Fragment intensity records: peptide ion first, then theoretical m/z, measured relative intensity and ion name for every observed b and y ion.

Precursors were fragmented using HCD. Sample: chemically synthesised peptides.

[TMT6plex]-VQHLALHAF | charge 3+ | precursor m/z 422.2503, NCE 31
166.086: 27 [y1], 237.123: 10 [y2], 297.682: 35 [b3^2+], 329.239: 18 [b1], 354.224: 39 [b4^2+], 374.182: 14 [y3], 389.742: 100 [b5^2+], 404.727: 1 [y7^2+],
446.284: 29 [b6^2+], 457.297: 81 [b2], 487.266: 3 [y4], 514.814: 7 [b7^2+], 558.303: 10 [y5], 594.356: 47 [b3], 671.388: 5 [y6], 707.440: 10 [b4],
778.477: 25 [b5], 891.561: 27 [b6]

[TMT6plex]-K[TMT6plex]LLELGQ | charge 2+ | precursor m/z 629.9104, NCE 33
147.076: 13 [y1], 204.098: 12 [y2], 317.182: 5 [y3], 446.225: 2 [y4], 471.823: 100 [b4^2+], 528.365: 59 [b5^2+], 556.876: 55 [b6^2+], 587.428: 8 [b1],
700.512: 5 [b2], 813.596: 6 [b3], 942.639: 10 [b4], 1055.723: 4 [b5], 1112.744: 5 [b6]

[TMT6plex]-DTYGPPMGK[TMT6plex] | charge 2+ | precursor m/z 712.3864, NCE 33
331.199: 6 [y4^2+], 345.197: 86 [b1], 376.276: 28 [y1], 379.725: 23 [y5^2+], 433.297: 44 [y2], 446.245: 68 [b2], 564.338: 11 [y3], 609.308: 62 [b3],
661.390: 48 [y4], 666.330: 96 [b4], 758.443: 100 [y5], 763.382: 14 [b5], 815.465: 79 [y6], 860.435: 2 [b6], 978.528: 22 [y7], 991.476: 9 [b7],
1048.497: 6 [b8], 1079.576: 22 [y8]

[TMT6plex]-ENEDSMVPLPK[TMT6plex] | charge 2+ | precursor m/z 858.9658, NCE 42
359.213: 18 [b1], 376.276: 18 [y1], 473.256: 9 [b2], 473.328: 100 [y2], 586.413: 4 [y3], 602.298: 8 [b3], 683.465: 12 [y4], 717.325: 32 [b4],
782.534: 1 [y5], 804.357: 28 [b5], 935.398: 21 [b6], 1034.466: 8 [b7]

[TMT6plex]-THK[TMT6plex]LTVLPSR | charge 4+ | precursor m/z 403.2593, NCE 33
175.119: 26 [y1], 180.106: 11 [y3^2+], 234.642: 37 [b2^2+], 262.151: 5 [y2], 275.850: 26 [b3^3+], 313.544: 16 [b4^3+], 331.218: 16 [b1], 347.227: 16 [b5^3+],
359.204: 100 [y3], 413.271: 84 [b3^2+], 468.277: 5 [b2], 469.813: 21 [b4^2+], 472.288: 32 [y4], 520.337: 53 [b5^2+], 569.871: 21 [b6^2+], 571.356: 16 [y5],
672.404: 11 [y6]

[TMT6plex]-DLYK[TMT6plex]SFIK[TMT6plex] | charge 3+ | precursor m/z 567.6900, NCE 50
345.197: 100 [b1], 376.276: 43 [y1], 458.281: 39 [b2], 489.360: 16 [y2], 489.805: 5 [b4^2+], 533.321: 7 [b5^2+], 540.863: 1 [y5^2+], 606.855: 2 [b6^2+],
621.345: 21 [b3], 636.428: 6 [y3], 678.936: 1 [y7^2+], 723.460: 11 [y4]

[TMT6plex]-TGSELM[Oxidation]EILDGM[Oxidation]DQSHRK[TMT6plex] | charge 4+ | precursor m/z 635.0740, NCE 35
331.218: 4 [b1], 376.276: 28 [y1], 378.738: 2 [y4^2+], 388.239: 3 [b2], 442.767: 32 [y5^2+], 475.271: 9 [b3], 500.280: 5 [y6^2+], 602.309: 32 [y8^2+],
604.314: 94 [b4], 659.822: 45 [y9^2+], 716.364: 59 [y10^2+], 717.398: 100 [b5], 772.906: 14 [y11^2+], 837.428: 12 [y12^2+], 864.433: 14 [b6], 993.476: 39 [b7],
1106.560: 5 [b8]